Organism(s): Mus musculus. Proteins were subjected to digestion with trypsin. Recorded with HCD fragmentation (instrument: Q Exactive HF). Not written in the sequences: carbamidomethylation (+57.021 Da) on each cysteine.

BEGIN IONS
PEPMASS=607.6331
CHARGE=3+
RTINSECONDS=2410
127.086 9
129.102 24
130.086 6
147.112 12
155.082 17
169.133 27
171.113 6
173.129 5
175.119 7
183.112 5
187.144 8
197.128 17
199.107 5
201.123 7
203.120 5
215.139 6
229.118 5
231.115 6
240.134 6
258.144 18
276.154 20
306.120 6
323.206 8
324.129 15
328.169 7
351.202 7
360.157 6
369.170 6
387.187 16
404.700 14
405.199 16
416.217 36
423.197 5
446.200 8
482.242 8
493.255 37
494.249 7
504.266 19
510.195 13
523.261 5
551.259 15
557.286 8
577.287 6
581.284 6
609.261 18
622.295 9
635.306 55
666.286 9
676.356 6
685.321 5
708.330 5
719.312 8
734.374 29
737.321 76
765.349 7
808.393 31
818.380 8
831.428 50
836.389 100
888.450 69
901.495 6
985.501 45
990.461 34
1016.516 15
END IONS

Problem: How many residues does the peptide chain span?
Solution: Peptide length = 18 residues.

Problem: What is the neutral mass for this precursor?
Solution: Neutral mass = 3 × (m/z − 1.00728) = 1819.877 Da.

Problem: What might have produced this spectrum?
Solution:
  AGVGEHADVPGPVMVEEK (99%)

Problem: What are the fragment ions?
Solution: internal PG-CO 127.086, y1-H2O 129.102, y1-NH3 130.086, y1 147.112, internal PG 155.082, internal VP-CO 169.133, internal VP 197.128, internal VE-CO 201.123, internal VM-CO 203.120, internal VE 229.118, internal VM 231.115, y2-H2O 258.144, y2 276.154, internal GEH-H2O 306.120, internal GEH 324.129, internal PVM 328.169, internal VPGP 351.202, b8-H2O(2+) 360.157, y3-H2O 387.187, y3 405.199, y7(2+) 416.217, internal VGEH 423.197, internal PGPVM 482.242, y9(2+) 493.255, y4 504.266, a6 523.261, b6 551.259, b7 622.295, y5 635.306, internal PVMVEE 685.321, b8-H2O 719.312, y6 734.374, b8 737.321, a9 808.393, b9-H2O 818.380, y7 831.428, b9 836.389, y8 888.450, y9 985.501, b11 990.461

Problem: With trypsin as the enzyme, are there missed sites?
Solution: No.

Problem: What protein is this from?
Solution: Titin (Ttn, A2ASS6), residues 24708 to 24725; it is shared, with other genes numbering 1.